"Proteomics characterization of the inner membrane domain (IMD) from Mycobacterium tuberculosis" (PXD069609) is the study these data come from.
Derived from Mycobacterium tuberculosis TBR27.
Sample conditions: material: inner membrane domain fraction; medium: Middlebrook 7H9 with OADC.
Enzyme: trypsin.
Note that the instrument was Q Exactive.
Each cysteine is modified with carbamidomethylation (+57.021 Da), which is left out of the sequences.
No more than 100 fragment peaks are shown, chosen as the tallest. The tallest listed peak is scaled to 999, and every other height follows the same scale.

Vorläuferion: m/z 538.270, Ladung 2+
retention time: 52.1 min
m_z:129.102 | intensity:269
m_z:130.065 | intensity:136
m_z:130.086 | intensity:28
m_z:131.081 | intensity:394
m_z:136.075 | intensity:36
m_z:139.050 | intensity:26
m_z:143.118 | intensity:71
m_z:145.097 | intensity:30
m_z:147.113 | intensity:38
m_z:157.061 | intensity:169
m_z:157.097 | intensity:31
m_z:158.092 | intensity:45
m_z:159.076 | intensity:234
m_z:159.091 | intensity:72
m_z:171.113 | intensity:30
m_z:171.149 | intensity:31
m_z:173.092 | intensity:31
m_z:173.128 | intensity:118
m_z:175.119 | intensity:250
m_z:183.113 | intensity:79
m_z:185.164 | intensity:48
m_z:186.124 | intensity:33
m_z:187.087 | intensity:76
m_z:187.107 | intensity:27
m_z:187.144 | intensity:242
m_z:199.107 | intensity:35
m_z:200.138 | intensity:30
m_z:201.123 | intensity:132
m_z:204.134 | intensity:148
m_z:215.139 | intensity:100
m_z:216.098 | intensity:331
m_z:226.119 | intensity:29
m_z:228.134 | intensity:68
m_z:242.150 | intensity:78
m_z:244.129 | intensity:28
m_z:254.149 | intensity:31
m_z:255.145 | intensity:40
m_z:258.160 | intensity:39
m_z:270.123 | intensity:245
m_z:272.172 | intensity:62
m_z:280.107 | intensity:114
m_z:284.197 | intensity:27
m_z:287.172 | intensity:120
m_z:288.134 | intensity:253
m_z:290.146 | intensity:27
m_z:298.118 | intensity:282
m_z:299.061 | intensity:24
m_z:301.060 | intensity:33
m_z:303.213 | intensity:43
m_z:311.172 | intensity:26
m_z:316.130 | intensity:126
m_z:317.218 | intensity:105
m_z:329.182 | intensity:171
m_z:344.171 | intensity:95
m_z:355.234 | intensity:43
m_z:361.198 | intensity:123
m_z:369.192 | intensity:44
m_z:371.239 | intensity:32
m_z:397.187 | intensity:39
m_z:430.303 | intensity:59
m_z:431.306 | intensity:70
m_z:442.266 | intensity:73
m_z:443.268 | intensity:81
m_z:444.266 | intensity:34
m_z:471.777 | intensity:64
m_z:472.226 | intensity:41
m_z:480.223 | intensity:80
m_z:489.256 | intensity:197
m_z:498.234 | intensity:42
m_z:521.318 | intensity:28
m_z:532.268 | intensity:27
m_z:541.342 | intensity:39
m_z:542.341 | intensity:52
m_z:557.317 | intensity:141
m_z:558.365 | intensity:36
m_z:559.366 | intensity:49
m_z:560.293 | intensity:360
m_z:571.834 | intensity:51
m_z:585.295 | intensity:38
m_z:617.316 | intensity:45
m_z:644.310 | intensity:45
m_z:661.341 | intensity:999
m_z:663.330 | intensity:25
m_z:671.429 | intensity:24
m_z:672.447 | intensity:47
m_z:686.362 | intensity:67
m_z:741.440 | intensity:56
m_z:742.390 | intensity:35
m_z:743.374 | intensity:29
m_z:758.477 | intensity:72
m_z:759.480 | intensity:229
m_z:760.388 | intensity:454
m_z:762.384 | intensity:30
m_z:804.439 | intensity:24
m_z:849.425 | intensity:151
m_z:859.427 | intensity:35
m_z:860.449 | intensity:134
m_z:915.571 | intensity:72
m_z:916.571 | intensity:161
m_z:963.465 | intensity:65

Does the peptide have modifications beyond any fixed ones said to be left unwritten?
No, none to report.

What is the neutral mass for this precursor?
1074.525 Da, calculated as (m/z − 1.00728) × 2.

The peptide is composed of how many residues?
Length: 8 residues.

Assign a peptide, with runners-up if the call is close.
EWVTAQWR
Confidence: 99%

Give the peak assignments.
175.119 = y1 | 361.198 = y2 | 489.256 = y3 | 560.293 = y4 | 661.341 = y5 | 316.130 = b2 | 158.092 = y1-NH3 | 344.171 = y2-NH3 | 472.226 = y3-NH3 | 644.310 = y5-NH3 | 298.118 = b2-H2O | 397.187 = b3-H2O | 498.234 = b4-H2O | 288.134 = a2 | 159.091 = W immonium

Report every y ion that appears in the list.
y1, y2, y3, y4 and y5.